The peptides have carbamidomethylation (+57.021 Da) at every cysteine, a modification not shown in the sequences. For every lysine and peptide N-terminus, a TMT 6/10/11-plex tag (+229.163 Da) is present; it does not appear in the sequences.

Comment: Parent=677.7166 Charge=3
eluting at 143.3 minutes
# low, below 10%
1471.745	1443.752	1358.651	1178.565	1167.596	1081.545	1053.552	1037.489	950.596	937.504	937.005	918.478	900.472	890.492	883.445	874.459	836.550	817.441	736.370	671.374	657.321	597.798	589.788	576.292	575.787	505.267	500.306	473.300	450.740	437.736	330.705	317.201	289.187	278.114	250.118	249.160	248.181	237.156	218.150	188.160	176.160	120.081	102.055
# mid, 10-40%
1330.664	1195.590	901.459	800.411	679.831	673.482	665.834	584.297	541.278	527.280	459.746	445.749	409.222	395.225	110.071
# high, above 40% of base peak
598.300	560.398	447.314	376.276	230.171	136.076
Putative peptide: SRQSETYNYLLAK [99%]
Elemental formula: C85[13C]8H149N21[15N]2O27; Theoretical neutral mass: 2030.1202 Da; Backbone bonds with an ion: 10 of 12; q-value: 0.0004; Protein match: Phosphorylated adapter RNA export protein (Phax, Q9JJT9); Precursor neutral mass: 2030.128 Da; Order not shown by the fragments: Q3-E5
Ions assigned:
* 102.055 = imm E
* 136.076 = imm Y
* 230.171 = cleaved tag
* 237.156 = b2^2+
* 250.118 = internal YN-CO
* 278.114 = internal YN
* 317.201 = b1
* 376.276 = y1
* 409.222 = b5^2+
* 447.314 = y2
* 450.740 = b6-H2O^2+
* 459.746 = b6^2+
* 473.300 = b2
* 541.278 = b7^2+
* 560.398 = y3
* 589.788 = b8-NH3^2+
* 598.300 = b8^2+
* 671.374 = b4-NH3
* 673.482 = y4
* 679.831 = b9^2+
* 736.370 = b10^2+
* 800.411 = b5-NH3
* 817.441 = b5
* 836.550 = y5
* 890.492 = a6
* 900.472 = b6-H2O
* 901.459 = b6-NH3
* 918.478 = b6
* 950.596 = y6
* 1053.552 = a7
* 1081.545 = b7
* 1167.596 = a8
* 1178.565 = b8-NH3
* 1195.590 = b8
* 1330.664 = a9
* 1358.651 = b9
* 1443.752 = a10
* 1471.745 = b10

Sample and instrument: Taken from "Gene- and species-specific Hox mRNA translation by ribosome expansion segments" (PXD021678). The sample under study is from Mus musculus. The study asks how a stem-loop in the 5' UTR of mouse Hoxa9 mRNA recruits ribosomes through rRNA expansion segment ES9S. RNA-protein complexes were pulled down with 4xS1m-aptamer fusion RNAs (Hoxa9 elements P3 and P4 in C3H/10T1/2 cell lysate; Hoxa9 IRES180 and an unrelated viral IRES in E11.5 embryo lysate) against an aptamer-only control, and quantified by TMT 6plex. The sample: strain: C3H/10T1/2; material: cell lysate; extract: 4xS1m aptamer RNA pulldown, RNase A eluate. Digestion of the proteins employed trypsin. MS instrument: LTQ Orbitrap Elite | fragmentation: HCD.